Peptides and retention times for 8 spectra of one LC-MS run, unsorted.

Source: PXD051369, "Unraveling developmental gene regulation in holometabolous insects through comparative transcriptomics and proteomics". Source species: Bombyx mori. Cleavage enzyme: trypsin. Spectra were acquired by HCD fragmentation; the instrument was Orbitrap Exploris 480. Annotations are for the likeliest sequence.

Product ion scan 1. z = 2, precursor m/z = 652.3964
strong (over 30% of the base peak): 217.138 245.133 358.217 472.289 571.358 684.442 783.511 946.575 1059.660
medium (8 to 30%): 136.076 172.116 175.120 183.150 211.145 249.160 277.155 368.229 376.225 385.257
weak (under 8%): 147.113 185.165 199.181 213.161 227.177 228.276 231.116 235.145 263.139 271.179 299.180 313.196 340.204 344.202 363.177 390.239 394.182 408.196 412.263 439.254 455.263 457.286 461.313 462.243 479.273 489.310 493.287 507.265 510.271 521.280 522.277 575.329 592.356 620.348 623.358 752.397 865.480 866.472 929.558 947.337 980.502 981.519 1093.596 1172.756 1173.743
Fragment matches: [(136.076, "immonium Y"), (175.120, "y(1)"), (183.150, "int(PL-CO)"), (185.165, "int(VI-CO)"), (199.181, "int(LL-CO)"), (211.145, "int(PL)"), (213.161, "int(VI)"), (217.138, "a(2)"), (227.177, "int(LL)"), (235.145, "int(YV-CO)"), (245.133, "b(2)"), (249.160, "int(LY-CO)"), (263.139, "int(YV)"), (271.179, "y(2)-NH3"), (277.155, "int(LY)"), (340.204, "b(3)-H2O"), (358.217, "b(3)"), (368.229, "y(3)-NH3"), (376.225, "int(LYV)"), (385.257, "y(3)"), (390.239, "int(LLY)"), (455.263, "y(4)-NH3"), (472.289, "y(4)"), (489.310, "int(LLYV)"), (493.287, "a(4)"), (521.280, "b(4)"), (571.358, "y(5)"), (592.356, "a(5)"), (620.348, "b(5)"), (684.442, "y(6)"), (783.511, "y(7)"), (946.575, "y(8)"), (1059.660, "y(9)")]
Putative IDs:
  MLLYVIVSPLR, probability 99%
Eluted at 112.9 min

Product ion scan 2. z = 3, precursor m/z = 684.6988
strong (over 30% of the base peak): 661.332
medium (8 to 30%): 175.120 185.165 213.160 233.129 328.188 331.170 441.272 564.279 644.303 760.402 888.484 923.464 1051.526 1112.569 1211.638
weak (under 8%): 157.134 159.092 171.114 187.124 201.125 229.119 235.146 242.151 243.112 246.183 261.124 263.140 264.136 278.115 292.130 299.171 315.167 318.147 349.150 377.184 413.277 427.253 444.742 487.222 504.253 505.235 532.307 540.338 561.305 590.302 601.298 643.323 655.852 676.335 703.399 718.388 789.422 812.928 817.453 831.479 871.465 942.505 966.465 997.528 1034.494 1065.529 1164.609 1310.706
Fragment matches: [(175.120, "y(1)"), (185.165, "a(2)"), (201.125, "int(DI-CO)"), (213.160, "b(2)"), (229.119, "int(DI)"), (233.129, "int(PY-CO)"), (235.146, "int(VY-CO)"), (242.151, "int(LQ)"), (261.124, "int(PY)"), (263.140, "int(VY)"), (264.136, "int(QY-CO)"), (278.115, "int(YN)"), (292.130, "int(QY)"), (299.171, "int(NAL)"), (328.188, "b(3)"), (331.170, "y(5) 2+"), (349.150, "int(YNA)"), (377.184, "int(VYN)"), (413.277, "a(4)"), (427.253, "int(VDIV)"), (441.272, "b(4)"), (487.222, "int(PPYE)"), (540.338, "b(5)"), (564.279, "y(4)"), (643.323, "y(5)-H2O"), (644.303, "y(5)-NH3"), (661.332, "y(5)"), (703.399, "b(6)"), (760.402, "y(6)"), (817.453, "b(7)"), (871.465, "b(8)-NH3"), (888.484, "b(8)"), (923.464, "y(7)"), (1034.494, "y(8)-NH3"), (1051.526, "y(8)"), (1164.609, "y(9)")]
Putative IDs:
  IVDIVYNALQYVPPYER, probability 99%
Eluted at 111.7 min

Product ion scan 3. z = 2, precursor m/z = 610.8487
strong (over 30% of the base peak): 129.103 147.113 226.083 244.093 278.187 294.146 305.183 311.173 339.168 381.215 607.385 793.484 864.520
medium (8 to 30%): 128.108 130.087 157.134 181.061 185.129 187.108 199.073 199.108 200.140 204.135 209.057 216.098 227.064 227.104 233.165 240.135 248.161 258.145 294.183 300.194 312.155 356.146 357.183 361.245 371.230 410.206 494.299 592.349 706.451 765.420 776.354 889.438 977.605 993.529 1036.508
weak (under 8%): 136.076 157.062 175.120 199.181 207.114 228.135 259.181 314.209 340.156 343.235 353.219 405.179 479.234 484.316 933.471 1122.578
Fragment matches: [(129.103, "y(1)-H2O"), (130.087, "y(1)-NH3"), (147.113, "y(1)"), (157.134, "int(IA-CO)"), (185.129, "int(IA)"), (187.108, "int(SV)"), (200.140, "int(NI-CO)"), (216.098, "a(2)"), (226.083, "b(2)-H2O"), (227.064, "b(2)-NH3"), (228.135, "int(NI)"), (240.135, "int(ASV-H2O)"), (244.093, "b(2)"), (258.145, "int(ASV)"), (294.183, "y(2)"), (300.194, "int(SVL)"), (314.209, "int(LIS)"), (339.168, "b(3)-H2O"), (340.156, "b(3)-NH3"), (371.230, "int(IASV)"), (381.215, "y(3)"), (410.206, "b(4)-H2O"), (494.299, "y(4)"), (607.385, "y(5)"), (706.451, "y(6)"), (793.484, "y(7)"), (864.520, "y(8)"), (977.605, "y(9)")]
Putative IDs:
  ENIASVLISFK, probability 99%
Eluted at 107.2 min

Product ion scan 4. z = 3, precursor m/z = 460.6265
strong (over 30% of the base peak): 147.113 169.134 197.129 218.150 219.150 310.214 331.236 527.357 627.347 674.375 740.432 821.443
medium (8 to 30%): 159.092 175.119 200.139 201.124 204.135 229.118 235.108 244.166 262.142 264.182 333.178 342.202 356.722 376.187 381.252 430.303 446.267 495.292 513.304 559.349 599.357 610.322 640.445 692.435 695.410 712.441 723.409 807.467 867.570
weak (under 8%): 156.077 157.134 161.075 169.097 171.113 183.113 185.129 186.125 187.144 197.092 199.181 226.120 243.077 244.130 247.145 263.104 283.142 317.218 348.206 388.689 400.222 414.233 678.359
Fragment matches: [(147.113, "y(1)"), (157.134, "int(IA-CO)"), (169.134, "int(PV-CO)"), (171.113, "b(2)"), (185.129, "int(IA)"), (197.129, "int(PV)"), (200.139, "y(2)-H2O"), (201.124, "y(2)-NH3"), (218.150, "y(2)"), (244.130, "int(DK)"), (264.182, "y(5) 2+"), (310.214, "int(IPV)"), (331.236, "y(3)"), (381.252, "int(PVIA)"), (400.222, "int(GDKV)"), (414.233, "b(4)"), (430.303, "y(4)"), (495.292, "b(5)-H2O"), (513.304, "b(5)"), (527.357, "y(5)"), (610.322, "b(6)-NH3"), (627.347, "b(6)"), (640.445, "y(6)"), (712.441, "a(7)"), (723.409, "b(7)-NH3"), (740.432, "b(7)"), (867.570, "y(8)")]
Putative IDs:
  LGDKVNIIPVIAK, probability 99%
Likely also present: VFDLLADK [z=2] - b(2) 247.145, y(2) 262.142, y(3) 333.178, y(5) 559.349, y(6) 674.375, y(7) 821.443
Eluted at 83.2 min

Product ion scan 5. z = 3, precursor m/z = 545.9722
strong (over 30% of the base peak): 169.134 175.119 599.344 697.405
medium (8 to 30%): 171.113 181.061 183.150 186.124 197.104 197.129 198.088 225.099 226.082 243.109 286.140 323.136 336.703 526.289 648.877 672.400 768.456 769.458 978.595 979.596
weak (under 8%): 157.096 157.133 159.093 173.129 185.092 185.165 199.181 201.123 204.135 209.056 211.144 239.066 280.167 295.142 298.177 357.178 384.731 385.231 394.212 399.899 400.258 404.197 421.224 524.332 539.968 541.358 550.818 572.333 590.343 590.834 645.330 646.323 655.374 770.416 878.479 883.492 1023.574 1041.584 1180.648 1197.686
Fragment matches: [(157.096, "int(PS-CO)"), (169.134, "int(PV-CO)"), (173.129, "int(SL-CO)"), (175.119, "y(1)"), (183.150, "int(PI-CO)"), (185.092, "int(PS)"), (197.129, "int(PV)"), (201.123, "int(SL)"), (211.144, "int(PI)"), (225.099, "b(2)-H2O"), (226.082, "b(2)-NH3"), (243.109, "b(2)"), (280.167, "int(PSL-H2O)"), (298.177, "int(PSL)"), (323.136, "b(3)-NH3"), (336.703, "y(5) 2+"), (421.224, "b(4)-H2O"), (524.332, "y(4)-NH3"), (526.289, "int(PSLLD)"), (539.968, "p-H2O 3+"), (541.358, "y(4)"), (550.818, "y(9) 2+"), (590.343, "y(10)-H2O 2+"), (590.834, "y(10)-NH3 2+"), (599.344, "y(10) 2+"), (648.877, "y(11) 2+"), (655.374, "y(5)-NH3"), (672.400, "y(5)"), (697.405, "y(12) 2+"), (883.492, "y(7)-NH3"), (1180.648, "y(10)-NH3"), (1197.686, "y(10)")]
Putative IDs:
  QNPVPSLLDMPIRR, probability 99%
Eluted at 90.0 min

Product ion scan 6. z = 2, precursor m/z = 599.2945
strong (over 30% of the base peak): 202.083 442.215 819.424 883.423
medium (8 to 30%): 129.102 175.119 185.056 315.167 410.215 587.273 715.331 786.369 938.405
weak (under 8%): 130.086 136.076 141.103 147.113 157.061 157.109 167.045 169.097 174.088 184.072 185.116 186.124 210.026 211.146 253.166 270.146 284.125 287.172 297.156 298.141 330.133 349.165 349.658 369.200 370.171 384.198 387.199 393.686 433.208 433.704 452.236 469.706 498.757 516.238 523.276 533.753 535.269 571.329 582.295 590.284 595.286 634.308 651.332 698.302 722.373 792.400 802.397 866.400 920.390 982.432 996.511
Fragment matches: [(141.103, "int(PA-CO)"), (157.109, "y(1)-H2O"), (169.097, "int(PA)"), (174.088, "a(2)"), (175.119, "y(1)"), (184.072, "b(2)-H2O"), (185.056, "b(2)-NH3"), (202.083, "b(2)"), (211.146, "int(LP)"), (287.172, "a(3)"), (297.156, "b(3)-H2O"), (298.141, "b(3)-NH3"), (315.167, "b(3)"), (349.658, "y(6)-NH3 2+"), (369.200, "y(3)"), (393.686, "y(7) 2+"), (410.215, "y(8)-CH4SO 2+"), (433.704, "y(8)-NH3 2+"), (442.215, "y(8) 2+"), (452.236, "y(4)-CH4SO"), (498.757, "y(9) 2+"), (516.238, "y(4)"), (523.276, "y(5)-CH4SO"), (587.273, "y(5)"), (590.284, "p-H2O 2+"), (651.332, "y(6)-CH4SO"), (698.302, "y(6)-NH3"), (715.331, "y(6)"), (722.373, "y(7)-CH4SO"), (786.369, "y(7)"), (819.424, "y(8)-CH4SO"), (866.400, "y(8)-NH3"), (883.423, "y(8)"), (996.511, "y(9)")]
Putative IDs:
  SNLPAQAM(ox)GHR, probability 99%
Eluted at 26.4 min

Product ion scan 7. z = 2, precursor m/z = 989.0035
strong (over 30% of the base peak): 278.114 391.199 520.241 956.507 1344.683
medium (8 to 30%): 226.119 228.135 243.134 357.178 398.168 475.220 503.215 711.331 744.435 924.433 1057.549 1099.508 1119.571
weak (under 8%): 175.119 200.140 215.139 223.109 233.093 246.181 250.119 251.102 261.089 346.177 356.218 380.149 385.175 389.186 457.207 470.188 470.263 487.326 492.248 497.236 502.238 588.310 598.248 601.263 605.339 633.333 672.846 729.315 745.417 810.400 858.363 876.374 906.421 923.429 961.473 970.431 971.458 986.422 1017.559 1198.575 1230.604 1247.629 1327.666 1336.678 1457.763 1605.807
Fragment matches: [(200.140, "int(NL-CO)"), (215.139, "int(LE-CO)"), (226.119, "int(PQ)"), (228.135, "int(NL)"), (243.134, "int(LE)"), (246.181, "y(2)"), (250.119, "a(2)"), (261.089, "b(2)-NH3"), (278.114, "b(2)"), (356.218, "int(LEI)"), (357.178, "int(NLE)"), (389.186, "int(PQY)"), (391.199, "b(3)"), (470.188, "int(PDQE)"), (470.263, "int(NLEI)"), (487.326, "y(4)"), (492.248, "a(4)"), (503.215, "b(4)-NH3"), (520.241, "b(4)"), (598.248, "int(PDQEQ)"), (601.263, "int(PQYPD)"), (672.846, "y(11) 2+"), (711.331, "int(PDQEQI)"), (956.507, "y(8)"), (1119.571, "y(9)"), (1230.604, "y(10)-NH3"), (1247.629, "y(10)"), (1327.666, "y(11)-NH3"), (1344.683, "y(11)"), (1457.763, "y(12)")]
Putative IDs:
  YNLEIPQYPDQEQIVK, probability 99%
Eluted at 92.0 min

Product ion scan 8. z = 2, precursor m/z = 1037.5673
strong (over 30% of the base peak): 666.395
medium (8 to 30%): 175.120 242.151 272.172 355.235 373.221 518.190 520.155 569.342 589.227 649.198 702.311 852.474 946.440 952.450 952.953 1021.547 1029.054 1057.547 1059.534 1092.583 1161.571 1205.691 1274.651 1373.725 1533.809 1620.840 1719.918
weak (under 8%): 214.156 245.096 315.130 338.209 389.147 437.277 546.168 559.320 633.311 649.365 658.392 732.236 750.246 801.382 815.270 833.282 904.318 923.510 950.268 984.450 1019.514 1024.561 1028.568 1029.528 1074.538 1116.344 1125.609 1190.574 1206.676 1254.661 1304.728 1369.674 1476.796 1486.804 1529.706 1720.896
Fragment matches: [(175.120, "y(1)"), (214.156, "a(2)"), (242.151, "b(2)"), (338.209, "b(3)-NH3"), (355.235, "b(3)"), (437.277, "b(4)-NH3"), (559.320, "y(5)"), (658.392, "y(6)"), (1021.547, "y(9)"), (1028.568, "p-H2O 2+"), (1029.054, "p-NH3 2+"), (1092.583, "y(10)"), (1304.728, "y(12)"), (1476.796, "y(14)"), (1533.809, "y(15)"), (1620.840, "y(16)"), (1719.918, "y(17)")]
Putative IDs:
  QLLVSGGDVLAPHEVAALER, probability 99%
Eluted at 91.9 min